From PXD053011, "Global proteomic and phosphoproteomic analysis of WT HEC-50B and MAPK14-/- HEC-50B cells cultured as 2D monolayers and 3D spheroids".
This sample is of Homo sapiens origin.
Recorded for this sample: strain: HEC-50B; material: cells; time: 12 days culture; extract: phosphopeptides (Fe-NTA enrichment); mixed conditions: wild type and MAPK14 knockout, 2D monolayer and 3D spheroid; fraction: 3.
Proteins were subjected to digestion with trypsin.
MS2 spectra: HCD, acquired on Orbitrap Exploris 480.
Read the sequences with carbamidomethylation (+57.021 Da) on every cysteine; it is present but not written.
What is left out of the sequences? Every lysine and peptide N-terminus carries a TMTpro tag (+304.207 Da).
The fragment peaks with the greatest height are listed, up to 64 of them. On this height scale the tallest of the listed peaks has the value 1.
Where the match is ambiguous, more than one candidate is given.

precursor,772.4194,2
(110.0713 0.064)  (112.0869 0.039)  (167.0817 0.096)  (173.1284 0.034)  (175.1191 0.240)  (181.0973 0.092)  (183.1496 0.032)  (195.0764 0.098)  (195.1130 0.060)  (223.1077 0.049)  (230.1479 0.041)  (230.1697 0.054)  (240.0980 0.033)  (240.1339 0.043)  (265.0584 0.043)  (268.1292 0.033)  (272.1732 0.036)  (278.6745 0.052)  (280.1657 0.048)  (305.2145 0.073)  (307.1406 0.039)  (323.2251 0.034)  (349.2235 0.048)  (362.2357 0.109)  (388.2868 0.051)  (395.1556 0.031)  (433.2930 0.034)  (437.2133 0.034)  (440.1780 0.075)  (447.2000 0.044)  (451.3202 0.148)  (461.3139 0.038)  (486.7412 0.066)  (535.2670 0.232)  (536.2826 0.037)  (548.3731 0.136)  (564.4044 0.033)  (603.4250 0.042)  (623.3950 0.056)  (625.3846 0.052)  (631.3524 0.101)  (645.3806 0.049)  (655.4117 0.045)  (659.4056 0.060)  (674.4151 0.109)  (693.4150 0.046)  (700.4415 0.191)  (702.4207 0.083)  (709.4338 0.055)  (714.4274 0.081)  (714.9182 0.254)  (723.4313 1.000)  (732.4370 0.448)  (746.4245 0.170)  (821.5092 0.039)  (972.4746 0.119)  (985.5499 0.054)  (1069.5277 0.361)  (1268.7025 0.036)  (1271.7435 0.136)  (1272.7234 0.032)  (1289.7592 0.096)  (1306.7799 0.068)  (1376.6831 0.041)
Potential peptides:
#1 RGIS[Phospho]PIVFDR 0.99
PTMs: phosphorylation on S4
Calculated monoisotopic mass: 1542.8244 Da
Bond coverage: 5 of 9
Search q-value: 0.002
Protein match: YTH domain-containing protein 1 (YTHDC1, Q96MU7)
Protein positions: 305-314
Organism: Homo sapiens
Specificity: one end was not made by the enzyme
Fragment annotation:
(110.0713 0.064)(unknown)  (112.0869 0.039)(immonium R-NH3)  (167.0817 0.096)(unknown)  (173.1284 0.034)(unknown)  (175.1191 0.240)(y1+)  (181.0973 0.092)(unknown)  (183.1496 0.032)(unknown)  (195.0764 0.098)(unknown)  (195.1130 0.060)(unknown)  (223.1077 0.049)(unknown)  (230.1479 0.041)(unknown)  (230.1697 0.054)(unknown)  (240.0980 0.033)(unknown)  (240.1339 0.043)(unknown)  (265.0584 0.043)(unknown)  (268.1292 0.033)(unknown)  (272.1732 0.036)(unknown)  (278.6745 0.052)(unknown)  (280.1657 0.048)(unknown)  (305.2145 0.073)(whole tag)  (307.1406 0.039)(unknown)  (323.2251 0.034)(unknown)  (349.2235 0.048)(unknown)  (362.2357 0.109)(unknown)  (388.2868 0.051)(unknown)  (395.1556 0.031)(unknown)  (433.2930 0.034)(unknown)  (437.2133 0.034)(y3+)  (440.1780 0.075)(unknown)  (447.2000 0.044)(unknown)  (451.3202 0.148)(unknown)  (461.3139 0.038)(b1+)  (486.7412 0.066)(unknown)  (535.2670 0.232)(unknown)  (536.2826 0.037)(y4+)  (548.3731 0.136)(unknown)  (564.4044 0.033)(unknown)  (603.4250 0.042)(a3+)  (623.3950 0.056)(unknown)  (625.3846 0.052)(unknown)  (631.3524 0.101)(y5-H2O+)  (645.3806 0.049)(unknown)  (655.4117 0.045)(unknown)  (659.4056 0.060)(unknown)  (674.4151 0.109)(unknown)  (693.4150 0.046)(unknown)  (700.4415 0.191)(b4-H3PO4+)  (702.4207 0.083)(unknown)  (709.4338 0.055)(unknown)  (714.4274 0.081)(unknown)  (714.9182 0.254)(unknown)  (723.4313 1.000)(p-H3PO4++)  (732.4370 0.448)(unknown)  (746.4245 0.170)(y6+)  (821.5092 0.039)(unknown)  (972.4746 0.119)(unknown)  (985.5499 0.054)(y9-H3PO4+)  (1069.5277 0.361)(unknown)  (1268.7025 0.036)(unknown)  (1271.7435 0.136)(b9-H3PO4+)  (1272.7234 0.032)(unknown)  (1289.7592 0.096)(unknown)  (1306.7799 0.068)(unknown)  (1376.6831 0.041)(unknown)